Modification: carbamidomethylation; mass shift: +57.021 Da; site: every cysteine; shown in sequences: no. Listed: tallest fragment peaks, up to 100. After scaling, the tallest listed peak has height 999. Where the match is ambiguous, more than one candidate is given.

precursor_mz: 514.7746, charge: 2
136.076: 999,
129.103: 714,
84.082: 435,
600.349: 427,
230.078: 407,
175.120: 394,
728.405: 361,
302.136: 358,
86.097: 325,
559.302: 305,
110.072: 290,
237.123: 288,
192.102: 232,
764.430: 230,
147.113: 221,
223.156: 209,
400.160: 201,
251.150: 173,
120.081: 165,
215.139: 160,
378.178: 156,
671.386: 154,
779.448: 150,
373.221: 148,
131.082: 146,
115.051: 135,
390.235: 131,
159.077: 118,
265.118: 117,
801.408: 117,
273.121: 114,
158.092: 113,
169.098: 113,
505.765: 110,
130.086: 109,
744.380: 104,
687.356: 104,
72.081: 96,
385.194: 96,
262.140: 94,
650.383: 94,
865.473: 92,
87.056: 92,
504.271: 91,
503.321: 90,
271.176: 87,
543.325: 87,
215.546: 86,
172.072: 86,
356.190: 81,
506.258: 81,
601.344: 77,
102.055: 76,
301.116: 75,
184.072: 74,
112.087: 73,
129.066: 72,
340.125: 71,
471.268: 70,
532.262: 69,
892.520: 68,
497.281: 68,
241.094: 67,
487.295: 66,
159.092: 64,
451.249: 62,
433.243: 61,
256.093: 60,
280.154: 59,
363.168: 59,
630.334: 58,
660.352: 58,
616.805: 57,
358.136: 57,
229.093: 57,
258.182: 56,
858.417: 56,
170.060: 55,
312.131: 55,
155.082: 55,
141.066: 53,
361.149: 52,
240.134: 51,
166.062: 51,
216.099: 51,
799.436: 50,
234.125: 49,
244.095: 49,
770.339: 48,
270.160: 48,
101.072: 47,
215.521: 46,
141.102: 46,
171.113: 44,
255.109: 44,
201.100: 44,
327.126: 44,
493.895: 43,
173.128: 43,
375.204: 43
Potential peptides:
#1 YTNFIKDK [secure, 99%]
Modifications: none
Molecular formula: C48H73N11O14
Error: +0.8 ppm
Matched intensity: 35%
Bonds covered: 7 of 7
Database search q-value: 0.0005
From protein: Uncharacterized protein (Esi_0176_0037, D8LGR6)
Position in protein: 67-74
Measured neutral mass: 1027.535 Da
Stretches of unproven order: none
Labelled peaks: 136.076 (imm(Y)), 129.103 (y1-H2O), 84.082 (imm(K-NH3)), 86.097 (imm(L/I)), 237.123 (a2), 764.430 (y6), 147.113 (y1), 120.081 (imm(F)), 390.235 (y3), 265.118 (b2), 505.765 (precursor-H2O++), 130.086 (y1-NH3), 262.140 (y2), 650.383 (y5), 865.473 (y7), 87.056 (imm(N)), 503.321 (y4), 506.258 (precursor-NH3++), 433.243 (y7++), 363.168 (internal TNF), 361.149 (b3-H2O), 375.204 (b6-H2O++)
Likely also present: GGDAGAGGLPTR (2+, m/z 514.76): 115.051 (b2), 175.120 (y1), 230.078 (b3), 301.116 (b4), 358.136 (b5), 373.221 (y3), 543.325 (y5), 600.349 (y6), 671.386 (y7), 728.405 (y8)

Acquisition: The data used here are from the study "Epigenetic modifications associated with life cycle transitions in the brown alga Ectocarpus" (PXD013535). Biological source: Ectocarpus siliculosus. The study surveys histone post-translational modifications in the brown alga Ectocarpus by mass spectrometry of gel-purified histones. It combines this census with ChIP-seq and RNA-seq of sporophyte and gametophyte generations to relate histone marks to generation-biased gene expression. The deposited runs are identification runs. Experimental condition: strain: Ec32; material: histones from isolated nuclei; extract: acid-extracted histones, SDS-PAGE gel band, protease digest. Enzyme used for proteolysis: trypsin. The measurements used Q Exactive HF-X as the mass spectrometer and HCD for fragmentation.